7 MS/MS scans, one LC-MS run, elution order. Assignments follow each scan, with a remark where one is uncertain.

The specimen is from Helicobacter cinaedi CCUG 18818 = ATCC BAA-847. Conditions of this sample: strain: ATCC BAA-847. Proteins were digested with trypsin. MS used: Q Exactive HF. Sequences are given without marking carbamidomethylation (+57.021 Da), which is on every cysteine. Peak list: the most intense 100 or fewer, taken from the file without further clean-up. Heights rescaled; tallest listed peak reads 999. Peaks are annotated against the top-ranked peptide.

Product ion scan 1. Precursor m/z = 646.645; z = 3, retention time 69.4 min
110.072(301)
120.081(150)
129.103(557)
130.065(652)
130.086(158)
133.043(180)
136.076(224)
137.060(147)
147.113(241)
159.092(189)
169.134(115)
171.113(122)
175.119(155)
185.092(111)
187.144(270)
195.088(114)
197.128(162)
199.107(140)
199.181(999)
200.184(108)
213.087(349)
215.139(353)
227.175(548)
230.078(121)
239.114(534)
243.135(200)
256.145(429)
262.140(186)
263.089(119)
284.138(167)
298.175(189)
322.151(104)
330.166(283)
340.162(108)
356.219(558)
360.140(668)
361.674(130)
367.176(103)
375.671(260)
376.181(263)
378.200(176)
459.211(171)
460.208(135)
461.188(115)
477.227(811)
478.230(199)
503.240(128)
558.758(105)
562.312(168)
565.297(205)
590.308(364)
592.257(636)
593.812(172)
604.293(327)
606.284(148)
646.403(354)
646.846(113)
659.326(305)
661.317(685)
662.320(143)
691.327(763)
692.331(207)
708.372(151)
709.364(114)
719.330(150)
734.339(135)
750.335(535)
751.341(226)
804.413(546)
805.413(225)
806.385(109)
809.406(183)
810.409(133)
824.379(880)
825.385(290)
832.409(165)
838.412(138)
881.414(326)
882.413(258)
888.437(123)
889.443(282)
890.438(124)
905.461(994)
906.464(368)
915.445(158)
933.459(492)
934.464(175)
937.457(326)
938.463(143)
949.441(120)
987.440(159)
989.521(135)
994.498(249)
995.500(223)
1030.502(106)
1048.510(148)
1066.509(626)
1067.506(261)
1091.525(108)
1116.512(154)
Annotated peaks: y1 +K 147.113 | y2 +D 262.140 | y3 +N 376.181 | y5 +N[+0.9840]T 592.257 | y6 +V 691.327 | y7 +I 804.413 | y8 +T 905.461 | y9 +W 1091.525 | b2 +TH 239.114 | b3 +T 340.162 | b4 +H 477.227 | b5 +I 590.308 | b6 +C 750.335 | b6^2+ 375.671 | y1-18 129.103 | y1-17 130.086 | y4-17 460.208 | y8-17 888.437 | b3-18 322.151 | b4-18 459.211 | b9-18 1116.512 | b9-18^2+ 558.758 | a5 562.312 | imm H 110.072 | imm C(cam) 133.043 | imm W 159.092 | b4 13C 478.230 | y6 13C 692.331 | b6 13C 751.341 | y7 13C 805.413 | y8 13C 906.464
Call: THTHICPWTIVN[+0.9840]TNDK - weak; THTHICPWTIVNTN[+0.9840]DK - weak
The doubt is over which residue is modified.

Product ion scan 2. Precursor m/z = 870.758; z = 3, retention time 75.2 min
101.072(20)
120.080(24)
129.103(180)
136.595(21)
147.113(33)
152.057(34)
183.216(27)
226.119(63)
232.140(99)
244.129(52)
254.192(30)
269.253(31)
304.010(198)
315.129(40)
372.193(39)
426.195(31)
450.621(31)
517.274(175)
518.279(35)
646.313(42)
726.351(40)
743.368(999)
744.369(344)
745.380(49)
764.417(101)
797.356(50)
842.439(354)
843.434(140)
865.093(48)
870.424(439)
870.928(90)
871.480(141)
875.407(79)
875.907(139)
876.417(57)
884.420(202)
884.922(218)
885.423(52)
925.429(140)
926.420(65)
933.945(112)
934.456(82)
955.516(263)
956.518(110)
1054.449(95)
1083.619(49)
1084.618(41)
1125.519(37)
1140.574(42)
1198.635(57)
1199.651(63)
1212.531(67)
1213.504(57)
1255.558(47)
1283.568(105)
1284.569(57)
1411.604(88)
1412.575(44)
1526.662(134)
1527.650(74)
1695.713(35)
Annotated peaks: y2 +GR 232.140 | y5 +GVE 517.274 | y6 +E 646.313 | y7 +P 743.368 | y7^2+ 372.193 | y8 +V 842.439 | y9 +L 955.516 | y10 +K 1083.619 | y11 +D 1198.635 | b7 797.356 | b8 +Q 925.429 | b9 +E 1054.449 | b11 +GT 1212.531 | b12 +A 1283.568 | b13 +Q 1411.604 | b14 +D 1526.662 | b16^2+ +KL 884.420 | b17^2+ +V 933.945 | y7-17 726.351 | b16-18^2+ 875.407 | b16-17^2+ 875.907 | prec^3+ 870.424 | internal DK 244.129 | internal QEG 315.129 | imm Q 101.072 | imm F 120.080 | y5 13C 518.279 | y7 13C 744.369 | b16^2+ 13C 884.922 | b16^2+ 13C2 885.423 | y9 13C 956.518 | y10 13C 1084.618 | b12 13C 1284.569
Call: GSADRYFQEGTAQDKLVPEGVEGR isolated at M+1 - very strong
Elemental formula: C111H173N33O40

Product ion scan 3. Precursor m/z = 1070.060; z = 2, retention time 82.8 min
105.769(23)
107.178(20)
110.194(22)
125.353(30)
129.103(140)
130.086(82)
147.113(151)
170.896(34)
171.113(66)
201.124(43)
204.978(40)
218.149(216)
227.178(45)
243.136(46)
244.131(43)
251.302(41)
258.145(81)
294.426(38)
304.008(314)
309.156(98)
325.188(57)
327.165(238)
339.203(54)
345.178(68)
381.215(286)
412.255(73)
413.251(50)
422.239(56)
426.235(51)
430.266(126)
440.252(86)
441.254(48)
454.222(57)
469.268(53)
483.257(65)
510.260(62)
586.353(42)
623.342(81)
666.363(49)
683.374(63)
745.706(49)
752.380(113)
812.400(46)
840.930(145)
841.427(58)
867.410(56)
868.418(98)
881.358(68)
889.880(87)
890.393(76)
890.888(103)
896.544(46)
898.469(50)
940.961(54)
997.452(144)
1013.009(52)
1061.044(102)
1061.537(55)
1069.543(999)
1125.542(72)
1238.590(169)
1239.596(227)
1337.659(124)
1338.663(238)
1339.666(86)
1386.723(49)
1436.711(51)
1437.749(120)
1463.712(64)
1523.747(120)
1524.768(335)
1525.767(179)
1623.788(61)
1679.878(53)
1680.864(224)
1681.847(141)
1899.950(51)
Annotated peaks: y1 +K 147.113 | y2 +A 218.149 | y3 +Y 381.215 | y4 +E 510.260 | y5 +L 623.342 | y6 +E 752.380 | y7 +D 867.410 | y10 +NKE 1238.590 | y11 +V 1337.659 | y12 +V 1436.711 | y13 +S 1523.747 | b2 +LG 171.113 | b3 +S 258.145 | b4 +S 345.178 | y1-18 129.103 | y1-17 130.086 | y2-17 201.124 | b4-18 327.165 | b5-18 440.252 | b8-18 683.374 | internal GVS 244.131 | b5-18 13C 441.254 | y7 13C 868.418 | y10 13C 1239.596 | y11 13C 1338.663 | y11 13C2 1339.666
Call: LGSSIGVSVVNKEDELEYAK isolated at M+2 - very strong
Elemental formula: C93H153N23O34

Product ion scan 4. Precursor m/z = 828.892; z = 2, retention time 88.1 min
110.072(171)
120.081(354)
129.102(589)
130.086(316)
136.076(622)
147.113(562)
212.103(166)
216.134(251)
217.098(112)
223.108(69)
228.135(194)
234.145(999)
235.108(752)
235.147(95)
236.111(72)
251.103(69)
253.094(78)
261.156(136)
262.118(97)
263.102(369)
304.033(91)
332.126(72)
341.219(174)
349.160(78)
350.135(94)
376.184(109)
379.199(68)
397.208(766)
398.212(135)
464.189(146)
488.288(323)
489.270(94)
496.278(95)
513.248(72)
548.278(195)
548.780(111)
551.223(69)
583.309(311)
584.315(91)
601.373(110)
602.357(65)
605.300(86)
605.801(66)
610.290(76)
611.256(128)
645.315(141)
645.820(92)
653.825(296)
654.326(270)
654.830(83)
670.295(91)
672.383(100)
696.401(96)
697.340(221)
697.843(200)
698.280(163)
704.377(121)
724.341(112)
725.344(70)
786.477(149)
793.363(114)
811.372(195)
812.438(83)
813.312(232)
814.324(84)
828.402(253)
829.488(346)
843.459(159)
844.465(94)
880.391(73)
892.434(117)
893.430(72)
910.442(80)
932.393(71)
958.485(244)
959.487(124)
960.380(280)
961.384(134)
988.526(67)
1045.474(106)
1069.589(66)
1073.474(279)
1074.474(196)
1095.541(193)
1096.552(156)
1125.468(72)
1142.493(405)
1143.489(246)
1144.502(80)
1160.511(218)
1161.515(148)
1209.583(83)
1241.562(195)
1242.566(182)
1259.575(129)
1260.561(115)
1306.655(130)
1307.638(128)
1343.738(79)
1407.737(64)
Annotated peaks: y1 +K 147.113 | y2 +S 234.145 | y3 +Y 397.208 | y4 +V 496.278 | y5 +S 583.309 | y6 +I 696.401 | y7 +F 843.459 | y8 +D 958.485 | y9 +H 1095.541 | y9^2+ 548.278 | y10 +N 1209.583 | y10^2+ 605.300 | y11 +P 1306.655 | y11^2+ 653.825 | y12^2+ +S 697.340 | b2 +DF 263.102 | b3 +S 350.135 | b6 +PNH 698.280 | b7 +D 813.312 | b8 +F 960.380 | b9 +I 1073.474 | b10 +S 1160.511 | b11 +V 1259.575 | y1-18 129.102 | y1-17 130.086 | y2-18 216.134 | y3-18 379.199 | y11-17^2+ 645.315 | b3-18 332.126 | b10-18 1142.493 | b11-18 1241.562 | a2 235.108 | a6 670.295 | a8 932.393 | a9 1045.474 | internal PN 212.103 | internal YS-28 223.108 | internal YS 251.103 | internal HD 253.094 | internal PNH 349.160 | internal DFI 376.184 | internal PNHD 464.189 | internal HDFI 513.248 | internal PNHDF 611.256 | internal PNHDFI 724.341 | imm H 110.072 | imm F 120.081 | imm Y 136.076 | y2 13C 235.147 | a2 13C 236.111 | y3 13C 398.212 | y9^2+ 13C 548.780 | y5 13C 584.315 | y10^2+ 13C 605.801 | y11-17^2+ 13C 645.820 | y11^2+ 13C 654.326 | y11^2+ 13C2 654.830 | y12^2+ 13C 697.843 | internal PNHDFI 13C 725.344 | y7 13C 844.465 | y8 13C 959.487 | b8 13C 961.384 | b9 13C 1074.474 | y9 13C 1096.552 | b10-18 13C 1143.489 | b10-18 13C2 1144.502 | b10 13C 1161.515 | b11-18 13C 1242.566
Call: DFSPNHDFISVYSK isolated at M+1 - very strong
Elemental formula: C76H106N18O24

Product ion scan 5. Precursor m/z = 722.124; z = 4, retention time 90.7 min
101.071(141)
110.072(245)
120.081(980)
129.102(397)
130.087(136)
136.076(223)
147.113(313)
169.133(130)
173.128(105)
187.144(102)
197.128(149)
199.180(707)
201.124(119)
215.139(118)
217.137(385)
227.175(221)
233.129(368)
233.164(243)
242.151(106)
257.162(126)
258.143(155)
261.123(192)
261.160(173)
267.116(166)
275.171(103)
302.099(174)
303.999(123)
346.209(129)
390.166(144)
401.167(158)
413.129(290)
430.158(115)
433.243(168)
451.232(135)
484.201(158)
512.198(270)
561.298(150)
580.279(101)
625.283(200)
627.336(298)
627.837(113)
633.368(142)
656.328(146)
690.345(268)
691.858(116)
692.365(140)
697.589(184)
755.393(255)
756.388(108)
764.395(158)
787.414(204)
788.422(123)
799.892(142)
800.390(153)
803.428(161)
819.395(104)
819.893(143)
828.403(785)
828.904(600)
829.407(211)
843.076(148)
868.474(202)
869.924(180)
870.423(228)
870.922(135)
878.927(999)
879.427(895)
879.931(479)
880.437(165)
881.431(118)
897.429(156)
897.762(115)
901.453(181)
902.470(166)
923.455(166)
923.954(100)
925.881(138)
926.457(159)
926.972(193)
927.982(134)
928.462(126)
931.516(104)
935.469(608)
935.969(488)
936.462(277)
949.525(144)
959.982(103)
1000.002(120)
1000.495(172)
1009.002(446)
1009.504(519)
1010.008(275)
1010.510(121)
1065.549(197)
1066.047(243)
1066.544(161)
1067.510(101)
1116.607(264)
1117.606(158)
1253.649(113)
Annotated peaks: y1 +K 147.113 | y2 +Q 275.171 | y3 +A 346.209 | y4 +S 433.243 | y5 +Q 561.298 | y6 +E 690.345 | y7 +I 803.428 | y8 +K 931.516 | y10 +GQ 1116.607 | y11 +H 1253.649 | y11^2+ 627.336 | y12^2+ +E 691.858 | y14^2+ +TD 799.892 | y15^2+ +G 828.403 | y16^2+ +T 878.927 | y17^2+ +L 935.469 | y18^2+ +F 1009.002 | y19^2+ +L 1065.549 | b2 +IL 227.175 | b6 656.328 | b7 +V 755.393 | b8 +L 868.474 | y1-18 129.102 | y1-17 130.087 | y2-18 257.162 | y2-17 258.143 | y15-18^2+ 819.395 | y15-17^2+ 819.893 | y16-18^2+ 869.924 | y16-17^2+ 870.423 | y17-18^2+ 926.457 | y17-17^2+ 926.972 | y18-18^2+ 1000.002 | y18-17^2+ 1000.495 | a2 199.180 | internal LT-28 187.144 | internal LT-18 197.128 | internal LT 215.139 | internal LF-28 233.164 | internal LQ 242.151 | internal LF 261.160 | internal GED 302.099 | internal GEDV 401.167 | internal QGED 430.158 | imm Q 101.071 | imm H 110.072 | imm F 120.081 | y11^2+ 13C 627.837 | y12^2+ 13C 692.365 | y14^2+ 13C 800.390 | y15^2+ 13C 828.904 | y15^2+ 13C2 829.407 | y16-17^2+ 13C 870.922 | y16^2+ 13C 879.427 | y16^2+ 13C2 879.931 | y16^2+ 13C3 880.437 | y17^2+ 13C 935.969 | y18^2+ 13C 1009.504 | y18^2+ 13C2 1010.008 | y18^2+ 13C3 1010.510 | y19^2+ 13C 1066.047 | y19^2+ 13C2 1066.544 | y10 13C 1117.606
Call: ILQGEDVLFLTGTDEHGQKIEQSAQK isolated at M+1 - very strong
Elemental formula: C125H202N34O44

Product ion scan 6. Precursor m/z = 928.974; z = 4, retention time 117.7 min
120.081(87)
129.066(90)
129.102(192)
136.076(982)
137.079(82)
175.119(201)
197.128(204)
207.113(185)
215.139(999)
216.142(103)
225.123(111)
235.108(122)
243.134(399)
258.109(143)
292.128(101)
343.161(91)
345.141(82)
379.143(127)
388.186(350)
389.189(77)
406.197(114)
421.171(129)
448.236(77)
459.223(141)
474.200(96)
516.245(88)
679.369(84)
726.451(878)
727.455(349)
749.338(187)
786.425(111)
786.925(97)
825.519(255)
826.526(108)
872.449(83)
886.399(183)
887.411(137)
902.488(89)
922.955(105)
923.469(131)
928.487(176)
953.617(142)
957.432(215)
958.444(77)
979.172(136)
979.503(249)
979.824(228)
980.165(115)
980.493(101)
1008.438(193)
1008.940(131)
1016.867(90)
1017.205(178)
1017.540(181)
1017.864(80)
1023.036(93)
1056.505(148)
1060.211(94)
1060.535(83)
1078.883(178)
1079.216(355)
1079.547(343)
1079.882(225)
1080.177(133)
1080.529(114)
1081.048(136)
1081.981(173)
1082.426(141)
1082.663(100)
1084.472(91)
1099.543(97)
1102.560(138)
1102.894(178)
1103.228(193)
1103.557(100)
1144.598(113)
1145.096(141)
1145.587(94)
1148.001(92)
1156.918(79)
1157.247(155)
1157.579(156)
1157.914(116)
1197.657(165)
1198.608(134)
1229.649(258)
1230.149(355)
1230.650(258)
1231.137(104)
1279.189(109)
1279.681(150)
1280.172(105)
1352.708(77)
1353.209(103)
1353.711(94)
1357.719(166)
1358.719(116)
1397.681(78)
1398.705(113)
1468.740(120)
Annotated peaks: y1 +R 175.119 | y6 726.451 | y7 +V 825.519 | y8 +K 953.617 | y9 +E 1082.663 | y11 +CD 1357.719 | y11^2+ 679.369 | y13^2+ +TL 786.425 | y15^2+ +GD 872.449 | y18^2+ +TVT 1023.036 | y19^2+ +D 1080.529 | y20^2+ +K 1144.598 | y22^2+ +GL 1229.649 | y23^2+ +V 1279.189 | y24^2+ +F 1352.708 | y26^3+ +CA 979.172 | y27^3+ +I 1016.867 | y29^3+ +GE 1078.883 | y30^3+ +A 1102.560 | y31^3+ +Y 1156.918 | b2 +EI 243.134 | b3 +Y 406.197 | b2-18 225.123 | b3-18 388.186 | b4-18 459.223 | b5-18 516.245 | a2 215.139 | internal AG 129.066 | internal VP 197.128 | internal YA-28 207.113 | internal YA 235.108 | internal AGE 258.109 | internal YAG 292.128 | internal CAF 379.143 | internal YAGE 421.171 | internal EICA 474.200 | imm F 120.081 | imm Y 136.076 | imm Y 13C 137.079 | a2 13C 216.142 | b3-18 13C 389.189 | y6 13C 727.455 | y13^2+ 13C 786.925 | y7 13C 826.526 | y26^3+ 13C 979.503 | y27^3+ 13C 1017.205 | y27^3+ 13C2 1017.540 | y29^3+ 13C 1079.216 | y29^3+ 13C2 1079.547 | y29^3+ 13C3 1079.882 | y30^3+ 13C 1102.894 | y30^3+ 13C2 1103.228 | y30^3+ 13C3 1103.557 | y20^2+ 13C 1145.096 | y31^3+ 13C 1157.247 | y31^3+ 13C2 1157.579 | y31^3+ 13C3 1157.914 | y22^2+ 13C 1230.149 | y22^2+ 13C2 1230.650 | y23^2+ 13C 1279.681 | y24^2+ 13C 1353.209 | y24^2+ 13C2 1353.711 | y11 13C 1358.719
Call: EIYAGEICAFVGLKDTVTGDTLCDEKVPVILER isolated at M+2 - very strong
Elemental formula: C163H264N40O54S2

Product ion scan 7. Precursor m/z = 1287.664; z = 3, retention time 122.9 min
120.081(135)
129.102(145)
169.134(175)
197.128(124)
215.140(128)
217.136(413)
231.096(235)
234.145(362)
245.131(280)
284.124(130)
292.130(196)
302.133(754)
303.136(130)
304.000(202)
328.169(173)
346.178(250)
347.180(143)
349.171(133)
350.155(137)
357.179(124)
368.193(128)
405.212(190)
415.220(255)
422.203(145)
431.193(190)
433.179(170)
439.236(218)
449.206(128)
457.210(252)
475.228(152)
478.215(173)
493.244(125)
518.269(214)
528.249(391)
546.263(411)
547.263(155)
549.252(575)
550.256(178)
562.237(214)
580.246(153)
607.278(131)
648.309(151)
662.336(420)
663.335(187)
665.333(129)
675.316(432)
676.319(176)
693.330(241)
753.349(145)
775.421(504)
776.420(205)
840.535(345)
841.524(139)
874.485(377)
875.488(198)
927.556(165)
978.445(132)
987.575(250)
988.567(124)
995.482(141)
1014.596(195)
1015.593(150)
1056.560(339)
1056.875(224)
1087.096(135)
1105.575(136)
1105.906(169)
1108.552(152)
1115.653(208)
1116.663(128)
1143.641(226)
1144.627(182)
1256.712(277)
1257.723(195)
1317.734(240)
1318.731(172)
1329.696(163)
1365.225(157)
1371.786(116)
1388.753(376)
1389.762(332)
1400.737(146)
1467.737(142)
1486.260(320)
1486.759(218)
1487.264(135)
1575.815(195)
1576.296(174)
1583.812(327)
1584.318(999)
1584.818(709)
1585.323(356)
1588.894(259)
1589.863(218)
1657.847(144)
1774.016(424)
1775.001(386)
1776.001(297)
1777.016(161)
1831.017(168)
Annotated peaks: y2 +SK 234.145 | y3 +D 349.171 | y4 +E 478.215 | y5 +A 549.252 | y6 +L 662.336 | y7 +L 775.421 | y8 +V 874.485 | y9 +I 987.575 | y10 +K 1115.653 | y12 +SD 1317.734 | y13 +A 1388.753 | y15 +SI 1588.894 | y24^2+ 1329.696 | y25^2+ +A 1365.225 | y26^2+ +A 1400.737 | y28^2+ +GN 1486.260 | y30^2+ +PV 1584.318 | y31^2+ +F 1657.847 | b2 +ML 245.131 | b3 +T 346.178 | b4 +E 475.228 | b5 +A 546.263 | b6 +F 693.330 | y1-18 129.102 | y4-17^2+ 231.096 | b3-18 328.169 | b4-18 457.210 | b5-18 528.249 | b6-18 675.316 | a2 217.136 | a6 665.333 | internal PV-28 169.134 | internal PV 197.128 | internal LT 215.140 | internal TEA-18 284.124 | internal TEA 302.133 | internal EIN 357.179 | internal PVGN 368.193 | internal LTEA 415.220 | internal TEAF 449.206 | imm F 120.081 | internal TEA 13C 303.136 | b5 13C 547.263 | y5 13C 550.256 | y6 13C 663.335 | b6-18 13C 676.319 | y7 13C 776.420 | y8 13C 875.488 | y10 13C 1116.663 | y12 13C 1318.731 | y13 13C 1389.762 | y28^2+ 13C 1486.759 | y28^2+ 13C2 1487.264 | y30^2+ 13C 1584.818 | y30^2+ 13C2 1585.323
Call: MLTEAFPVGNAAN[+0.9840]ELEINDLQSIASDKIVLLAEDSK isolated at M+1 - moderate; MLTEAFPVGNAANELEIN[+0.9840]DLQSIASDKIVLLAEDSK isolated at M+1 - very weak